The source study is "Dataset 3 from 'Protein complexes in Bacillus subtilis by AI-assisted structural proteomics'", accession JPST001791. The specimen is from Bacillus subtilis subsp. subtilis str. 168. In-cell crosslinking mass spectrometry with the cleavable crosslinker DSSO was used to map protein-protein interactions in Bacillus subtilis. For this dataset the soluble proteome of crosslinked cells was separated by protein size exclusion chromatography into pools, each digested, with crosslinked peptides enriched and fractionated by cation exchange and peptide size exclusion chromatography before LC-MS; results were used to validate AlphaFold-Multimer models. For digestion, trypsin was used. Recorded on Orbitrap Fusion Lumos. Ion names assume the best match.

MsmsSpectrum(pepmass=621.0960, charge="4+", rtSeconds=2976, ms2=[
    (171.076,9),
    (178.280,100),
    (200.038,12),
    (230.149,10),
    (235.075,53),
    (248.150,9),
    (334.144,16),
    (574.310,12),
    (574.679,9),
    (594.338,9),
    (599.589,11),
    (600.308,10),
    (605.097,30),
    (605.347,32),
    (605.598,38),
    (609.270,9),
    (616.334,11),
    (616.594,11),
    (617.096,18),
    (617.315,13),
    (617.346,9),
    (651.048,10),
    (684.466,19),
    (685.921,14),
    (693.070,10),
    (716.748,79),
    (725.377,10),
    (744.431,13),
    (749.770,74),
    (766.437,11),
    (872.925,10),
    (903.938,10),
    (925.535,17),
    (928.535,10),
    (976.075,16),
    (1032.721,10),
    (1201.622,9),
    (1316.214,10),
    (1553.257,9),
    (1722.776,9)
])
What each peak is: b2-CH4SO 171.08, y2-H2O 230.15, b2 235.08, b3 334.14, parent-CH4SO++++ 605.10, parent-CH4SO++++ isotope 605.35, parent-CH4SO++++ 2nd isotope 605.60, parent-H2O++++ 616.59, y6 684.47, y18+++ 693.07, y19+++ 716.75, y20+++ 749.77, y16++ 925.54, y8 928.54
Best match: SM[Oxidation]VAQVEHTIVITKDEPIILTK (90%)
Modified residues: oxidation on M2
Molecular formula: C110H189N27O35S
Calculated monoisotopic mass: 2480.3560 Da
Precursor error: -0.5 ppm
Matched intensity: 52%
Bond coverage: 6 of 21
Protein match: Methionine aminopeptidase 2 (mapB, O34484)
Location: 227-248
Species: Bacillus subtilis
Precursor neutral mass: 2480.355 Da